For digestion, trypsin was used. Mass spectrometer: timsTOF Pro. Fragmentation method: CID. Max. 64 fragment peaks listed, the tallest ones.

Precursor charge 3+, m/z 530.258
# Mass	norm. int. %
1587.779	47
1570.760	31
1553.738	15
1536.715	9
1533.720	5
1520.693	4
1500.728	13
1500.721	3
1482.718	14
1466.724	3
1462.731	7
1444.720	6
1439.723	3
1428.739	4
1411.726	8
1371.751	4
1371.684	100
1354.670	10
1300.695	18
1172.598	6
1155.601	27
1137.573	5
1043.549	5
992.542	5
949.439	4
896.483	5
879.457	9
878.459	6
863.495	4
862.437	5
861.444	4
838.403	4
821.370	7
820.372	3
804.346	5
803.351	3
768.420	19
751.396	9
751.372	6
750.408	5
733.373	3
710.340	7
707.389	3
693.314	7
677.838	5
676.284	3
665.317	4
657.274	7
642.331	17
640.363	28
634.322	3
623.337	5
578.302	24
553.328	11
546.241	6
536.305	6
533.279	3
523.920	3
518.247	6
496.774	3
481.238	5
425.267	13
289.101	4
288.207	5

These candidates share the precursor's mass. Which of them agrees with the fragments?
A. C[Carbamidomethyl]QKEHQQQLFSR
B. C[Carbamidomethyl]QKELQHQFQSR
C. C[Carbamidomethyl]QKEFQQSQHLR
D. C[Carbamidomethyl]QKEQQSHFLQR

Option C.

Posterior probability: 99%
Fragment ions: y2+ 288.21 | b2+ 289.10 | y3+ 425.27 | a4+ 518.25 | internal QKEF 533.28 | y4-NH3+ 536.31 | b4+ 546.24 | y4+ 553.33 | y5-NH3+ 623.34 | y5+ 640.36 | y10-NH3++ 642.33 | a5+ 665.32 | b5-NH3+ 676.28 | b5+ 693.31 | y6-H2O+ 750.41 | y6-NH3+ 751.40 | y6+ 768.42 | b6-NH3+ 804.35 | b6+ 821.37 | y7-NH3+ 879.46 | y7+ 896.48 | b7+ 949.44 | y8+ 1043.55 | y9+ 1172.60 | y10+ 1300.70 | y11-NH3+ 1411.73 | y11+ 1428.74